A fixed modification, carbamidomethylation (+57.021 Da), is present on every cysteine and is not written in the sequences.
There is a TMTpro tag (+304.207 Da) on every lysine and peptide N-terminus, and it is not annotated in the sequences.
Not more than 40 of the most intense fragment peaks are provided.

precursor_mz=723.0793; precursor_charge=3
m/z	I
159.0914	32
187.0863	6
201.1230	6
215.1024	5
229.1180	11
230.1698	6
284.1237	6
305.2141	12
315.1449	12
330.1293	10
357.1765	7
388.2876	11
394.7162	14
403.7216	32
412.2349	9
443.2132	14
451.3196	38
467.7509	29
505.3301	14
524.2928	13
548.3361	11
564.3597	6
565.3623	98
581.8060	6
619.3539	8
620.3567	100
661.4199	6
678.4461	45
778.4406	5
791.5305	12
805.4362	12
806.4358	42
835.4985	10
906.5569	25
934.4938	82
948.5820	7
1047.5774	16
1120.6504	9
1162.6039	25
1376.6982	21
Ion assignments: 159.09 (immonium W); 201.12 (int(LD-CO)); 215.10 (int(DV)); 229.12 (int(LD)); 305.21 (whole tag); 315.14 (int(WQ)); 330.13 (int(DVD)); 357.18 (int(QID)); 443.21 (int(IDVD)); 451.32 (y1); 505.33 (b2); 548.34 (y2-NH3); 565.36 (y2); 620.36 (b3); 661.42 (y3-NH3); 678.45 (y3); 778.44 (a4); 791.53 (y4); 806.44 (b4); 906.56 (y5); 934.49 (b5); 1047.58 (b6); 1120.65 (y7); 1162.60 (b7); 1376.70 (b9)
Proposed peptide: SLDWQIDVDLLNK
Estimated probability: 99%
Next best: nothing close
Precursor mass error: -1.0 ppm
Bonds covered: 11 of 12
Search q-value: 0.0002
Taxon: Homo sapiens
Neutral mass: 2166.216 Da
Order not shown by the fragments: S1-L2

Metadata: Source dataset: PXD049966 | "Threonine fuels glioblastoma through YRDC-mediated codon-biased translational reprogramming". Species of origin: Homo sapiens. Digested with trypsin. Fragment spectra were generated by HCD and measured on Orbitrap Fusion Lumos.